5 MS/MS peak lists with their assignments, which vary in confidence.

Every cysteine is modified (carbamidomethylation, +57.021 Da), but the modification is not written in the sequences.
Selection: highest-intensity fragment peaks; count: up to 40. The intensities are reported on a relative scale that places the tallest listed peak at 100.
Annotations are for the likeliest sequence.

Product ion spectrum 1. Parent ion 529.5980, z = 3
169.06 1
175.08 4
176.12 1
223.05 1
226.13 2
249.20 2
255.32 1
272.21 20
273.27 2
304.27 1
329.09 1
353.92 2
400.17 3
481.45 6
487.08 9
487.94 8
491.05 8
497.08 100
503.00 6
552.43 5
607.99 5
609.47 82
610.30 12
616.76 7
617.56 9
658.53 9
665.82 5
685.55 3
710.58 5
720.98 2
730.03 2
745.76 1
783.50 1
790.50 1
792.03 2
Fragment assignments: none
Suggested sequence: not identified
Precursor neutral mass: 1585.772 Da

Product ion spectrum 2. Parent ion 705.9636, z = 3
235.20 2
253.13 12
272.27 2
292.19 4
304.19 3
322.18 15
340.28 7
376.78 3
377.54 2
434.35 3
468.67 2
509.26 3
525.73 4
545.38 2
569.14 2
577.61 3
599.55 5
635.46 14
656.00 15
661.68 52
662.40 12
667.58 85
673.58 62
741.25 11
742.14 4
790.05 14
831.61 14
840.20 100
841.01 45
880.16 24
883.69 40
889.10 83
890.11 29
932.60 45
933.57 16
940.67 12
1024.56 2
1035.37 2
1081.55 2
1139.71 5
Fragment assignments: {"y(14)-H3PO4++ or y(13)++": 840.20, "y(14)++": 889.10, "p-H3PO4+++": 673.58, "y(15)++": 932.60, "y(15)-H3PO4++": 883.69, "y(14)-H2O++": 880.16, "b(3)-H2O": 322.18, "y(12)++": 790.05, "y(13)-H2O++": 831.61, "b(6)": 635.46, "b(2)": 253.13, "y(12)-H3PO4++ or y(11)++": 741.25, "b(3)": 340.28, "y(9)-H3PO4++": 599.55, "y(8)-H3PO4++": 525.73, "y(6)++": 434.35, "y(5)++": 376.78}
Suggested sequence: DHSPTPSVFNS(ph)DEERYR
Estimated probability: 0.95
Species: Mus musculus
Precursor neutral mass: 2114.869 Da

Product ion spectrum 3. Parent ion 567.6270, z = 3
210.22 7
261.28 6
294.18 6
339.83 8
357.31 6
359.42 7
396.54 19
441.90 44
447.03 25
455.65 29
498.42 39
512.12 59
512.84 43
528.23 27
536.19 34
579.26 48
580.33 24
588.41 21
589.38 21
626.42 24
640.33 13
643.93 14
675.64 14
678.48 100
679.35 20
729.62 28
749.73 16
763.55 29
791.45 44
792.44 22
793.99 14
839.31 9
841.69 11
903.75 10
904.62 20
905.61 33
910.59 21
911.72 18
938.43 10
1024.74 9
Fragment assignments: none
Suggested sequence: unknown
Precursor neutral mass: 1699.859 Da

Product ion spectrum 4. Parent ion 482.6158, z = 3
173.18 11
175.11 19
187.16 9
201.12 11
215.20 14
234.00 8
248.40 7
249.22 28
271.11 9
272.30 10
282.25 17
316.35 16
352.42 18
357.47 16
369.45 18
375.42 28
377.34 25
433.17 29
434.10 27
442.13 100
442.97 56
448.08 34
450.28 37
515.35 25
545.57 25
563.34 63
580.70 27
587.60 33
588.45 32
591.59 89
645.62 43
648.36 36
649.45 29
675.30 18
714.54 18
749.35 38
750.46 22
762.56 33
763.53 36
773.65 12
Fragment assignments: {"b(8)++": 442.13, "y(5)": 563.34, "y(12)++": 645.62, "b(11)++": 587.60, "y(10)++": 545.57, "y(1)": 175.11, "y(3)": 369.45, "y(5)++": 282.25, "b(6)++ or b(3)": 357.47, "y(2) or b(5)++": 272.30, "y(4)++": 234.00}
Suggested sequence: RLSEGR(me)GLPPPPR
Estimated probability: 0.75
Next best: R(me)LSEGRGLPPPPR [0.05]
Precursor neutral mass: 1444.826 Da

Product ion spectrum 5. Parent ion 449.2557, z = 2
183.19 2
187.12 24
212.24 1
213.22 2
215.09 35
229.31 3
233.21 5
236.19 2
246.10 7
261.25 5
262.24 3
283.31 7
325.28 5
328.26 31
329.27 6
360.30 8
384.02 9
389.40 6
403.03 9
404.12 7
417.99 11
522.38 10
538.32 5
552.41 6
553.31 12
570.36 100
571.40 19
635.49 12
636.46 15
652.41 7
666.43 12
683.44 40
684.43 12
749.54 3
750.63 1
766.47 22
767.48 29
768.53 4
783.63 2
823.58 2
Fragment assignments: {"y(5)": 570.36, "y(6)": 683.44, "b(2)": 215.09, "b(3)": 328.26, "a(2)": 187.12, "b(7)": 766.47, "y(5) 13C": 571.40, "y(5)-NH3": 553.31, "y(6) 13C": 684.43, "y(6)-NH3": 666.43, "b(6)-NH3": 652.41, "y(5)-H2O": 552.41, "y(3)-H2O": 325.28, "b(5)-NH3": 538.32, "b(7)-NH3": 749.54, "y(2)": 229.31, "b(7)-NH3 13C": 750.63}
Suggested sequence: DVIINNPL
Estimated probability: 0.45
Next best: DVILNNPI [0.45]
Precursor neutral mass: 896.497 Da

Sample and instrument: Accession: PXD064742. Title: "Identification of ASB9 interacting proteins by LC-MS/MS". Sample organism: Mus musculus. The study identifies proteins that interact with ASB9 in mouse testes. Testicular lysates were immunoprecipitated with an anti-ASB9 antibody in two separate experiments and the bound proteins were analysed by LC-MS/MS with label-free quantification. The peptides come from proteins digested with trypsin. Spectra were acquired on LTQ Orbitrap Velos. Fragment masses are of low resolution, good to about 0.5 m/z.